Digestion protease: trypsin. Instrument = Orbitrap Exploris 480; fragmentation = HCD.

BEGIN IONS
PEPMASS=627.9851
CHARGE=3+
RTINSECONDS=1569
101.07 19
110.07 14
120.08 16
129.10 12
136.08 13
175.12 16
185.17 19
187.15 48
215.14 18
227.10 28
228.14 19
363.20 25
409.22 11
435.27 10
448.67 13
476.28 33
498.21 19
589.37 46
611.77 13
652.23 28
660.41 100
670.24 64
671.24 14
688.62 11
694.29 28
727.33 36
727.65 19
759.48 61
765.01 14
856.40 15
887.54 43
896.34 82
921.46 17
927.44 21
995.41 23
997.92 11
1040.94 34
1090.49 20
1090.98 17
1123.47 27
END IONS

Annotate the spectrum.
175.12 y1 +R, 363.20 y3 +TS, 476.28 y4 +L, 589.37 y5 +L, 660.41 y6 +A, 759.48 y7 +V, 887.54 y8 +Q, 670.24 b7, 896.34 b9 +PE, 448.67 b9^2, 995.41 b10 +V, 498.21 b10^2, 1123.47 b11 +Q, 611.77 b12^2 +V, 435.27 y8-H2O^2, 652.23 b7-H2O, 187.15 internal LT-CO, 215.14 internal LT, 227.10 internal PE, 228.14 internal VQ, 101.07 imm(Q), 110.07 imm(H)

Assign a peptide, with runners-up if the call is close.
HDGDTGSPEVQVALLTSR
Reliability: 99%